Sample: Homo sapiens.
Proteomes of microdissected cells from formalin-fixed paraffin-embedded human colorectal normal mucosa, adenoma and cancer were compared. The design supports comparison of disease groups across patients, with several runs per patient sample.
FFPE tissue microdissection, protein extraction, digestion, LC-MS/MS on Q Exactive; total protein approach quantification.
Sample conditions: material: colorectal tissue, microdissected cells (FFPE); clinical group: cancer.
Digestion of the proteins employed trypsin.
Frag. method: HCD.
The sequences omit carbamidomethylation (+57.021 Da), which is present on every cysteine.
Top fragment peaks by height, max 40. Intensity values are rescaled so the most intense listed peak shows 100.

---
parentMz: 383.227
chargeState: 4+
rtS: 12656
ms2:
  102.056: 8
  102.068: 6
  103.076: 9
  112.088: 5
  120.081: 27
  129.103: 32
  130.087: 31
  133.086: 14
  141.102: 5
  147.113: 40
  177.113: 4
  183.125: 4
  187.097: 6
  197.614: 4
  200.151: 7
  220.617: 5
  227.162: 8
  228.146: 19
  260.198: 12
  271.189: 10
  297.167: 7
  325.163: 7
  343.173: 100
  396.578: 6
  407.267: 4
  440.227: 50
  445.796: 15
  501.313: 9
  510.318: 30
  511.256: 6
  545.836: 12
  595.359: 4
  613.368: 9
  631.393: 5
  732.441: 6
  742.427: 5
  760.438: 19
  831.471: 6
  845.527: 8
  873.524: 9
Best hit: RADPAELRTIFLK [99%]
Modifications: none
Chemical formula: C69H116N20O19
Calculated mass: 1528.8726 Da
Measured neutral mass: 1528.879 Da
Fragment matches:
| m/z | ion |
|---|---|
| 343.173 | b3 |
| 440.227 | b4 |
| 147.113 | y1 |
| 129.103 | y1-H2O |
| 130.087 | y1-NH3 |
| 510.318 | y8^2 |
| 120.081 | immonium F |
| 228.146 | b2 |
| 445.796 | y7^2 |
| 545.836 | y9^2 |
| 260.198 | y2 |
| 501.313 | y8-H2O^2 |
| 102.056 | immonium E |
| 200.151 | a2 |
| 325.163 | b3-H2O |
| 396.578 | y10^3 |
| 220.617 | b4^2 |
| 112.088 | immonium R-NH3 |
| 407.267 | y3 |